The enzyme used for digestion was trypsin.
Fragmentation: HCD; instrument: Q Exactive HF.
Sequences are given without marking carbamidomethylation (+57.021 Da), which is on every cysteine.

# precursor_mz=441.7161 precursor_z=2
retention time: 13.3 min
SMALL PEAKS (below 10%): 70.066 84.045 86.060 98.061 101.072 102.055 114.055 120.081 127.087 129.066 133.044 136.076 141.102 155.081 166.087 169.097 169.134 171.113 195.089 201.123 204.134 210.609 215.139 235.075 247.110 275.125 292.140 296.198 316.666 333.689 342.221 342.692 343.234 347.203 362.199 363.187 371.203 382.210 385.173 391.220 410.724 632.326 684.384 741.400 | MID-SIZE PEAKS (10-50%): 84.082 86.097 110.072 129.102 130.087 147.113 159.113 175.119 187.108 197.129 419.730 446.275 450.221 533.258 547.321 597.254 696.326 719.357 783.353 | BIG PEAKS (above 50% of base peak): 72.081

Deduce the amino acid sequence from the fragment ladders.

For precursor m/z 441.7161 and charge 2+: neutral mass 881.418 Da.

We read the y series from the C-terminus, starting from water plus a proton (19.018):
y1 147.113: +128.095 = K
y3 363.187: +216.074 = possibly D + T, or E + S
y4 450.221: +87.034 = S
y5 597.254: +147.033 = M(+15.99)
y6 696.326: +99.072 = V
y7 783.353: +87.027 = S
Spacing between the final y ion and MH+: 99.07 = V

What the steps support is VSVM[Oxidation]S[gap 216.074]K; they leave the rest open.

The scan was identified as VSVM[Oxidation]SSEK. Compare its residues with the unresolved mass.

216.074 = SE (calculated 216.075)
Total: 881.416 Da calculated, 881.418 Da from the precursor.

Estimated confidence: very high, 99%
Assignments:
* 72.081 = imm(V)
* 159.113 = a2
* 147.113 = y1
* 783.353 = y7
* 719.357 = y7-CH4SO
* 187.108 = b2
* 129.102 = y1-H2O
* 597.254 = y5
* 84.082 = imm(K-NH3)
* 450.221 = y4
* 696.326 = y6
* 533.258 = y5-CH4SO
* 130.087 = y1-NH3
* 84.045 = imm(E-H2O)
* 632.326 = y6-CH4SO
* 102.055 = imm(E)
* 363.187 = y3
* 169.097 = b2-H2O